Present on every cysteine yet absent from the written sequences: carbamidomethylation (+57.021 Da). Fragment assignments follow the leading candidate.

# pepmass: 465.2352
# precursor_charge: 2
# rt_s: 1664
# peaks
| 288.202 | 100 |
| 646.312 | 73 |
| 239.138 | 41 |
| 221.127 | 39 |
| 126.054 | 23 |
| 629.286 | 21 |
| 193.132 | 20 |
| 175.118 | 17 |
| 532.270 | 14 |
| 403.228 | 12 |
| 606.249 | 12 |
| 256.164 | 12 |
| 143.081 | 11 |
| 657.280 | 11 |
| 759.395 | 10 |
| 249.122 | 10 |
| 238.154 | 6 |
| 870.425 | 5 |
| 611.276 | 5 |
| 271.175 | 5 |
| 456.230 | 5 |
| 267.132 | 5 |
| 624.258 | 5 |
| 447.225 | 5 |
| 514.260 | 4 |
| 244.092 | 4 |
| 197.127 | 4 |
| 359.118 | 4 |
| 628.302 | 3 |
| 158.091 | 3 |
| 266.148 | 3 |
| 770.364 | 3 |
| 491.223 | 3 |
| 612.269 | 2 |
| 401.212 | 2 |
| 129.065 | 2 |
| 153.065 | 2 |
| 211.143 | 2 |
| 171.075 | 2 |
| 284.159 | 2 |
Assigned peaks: 175.118: y1 +R | 288.202: y2 +L | 403.228: y3 +D | 532.270: y4 +E | 646.312: y5 +N | 759.395: y6 +L | 171.075: b1 +(ac)-Q | 284.159: b2 +L | 158.091: y1-NH3 | 271.175: y2-NH3 | 514.260: y4-H2O | 628.302: y5-H2O | 629.286: y5-NH3 | 266.148: b2-H2O | 267.132: b2-NH3 | 624.258: b5-H2O | 143.081: a1 | 256.164: a2 | 456.230: parent-H2O(2+) | 244.092: int(NE) | 359.118: int(NED)
Candidate peptides:
1) (ac)-QLNEDLR, fairly confident, 85%
2) other, doubtful, 15%
Mods: acetylation on the N-terminus; Matched intensity: 61%; Bonds covered: 6 of 6; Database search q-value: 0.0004; Protein match: Porin (Fjoh_1779, A5FJ03); Precursor neutral mass: 928.456 Da; Residues the ladder does not order: none

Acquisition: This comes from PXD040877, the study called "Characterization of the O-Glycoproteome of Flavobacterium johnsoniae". Sample origin: Flavobacterium johnsoniae UW101. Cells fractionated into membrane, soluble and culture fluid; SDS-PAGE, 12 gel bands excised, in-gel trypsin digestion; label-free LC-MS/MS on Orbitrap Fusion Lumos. Recorded for this sample: strain: UW101; material: soluble fraction; extract: SDS-PAGE gel bands, trypsin digest. Digested with trypsin. Measurements were performed with Orbitrap Fusion Lumos as the instrument.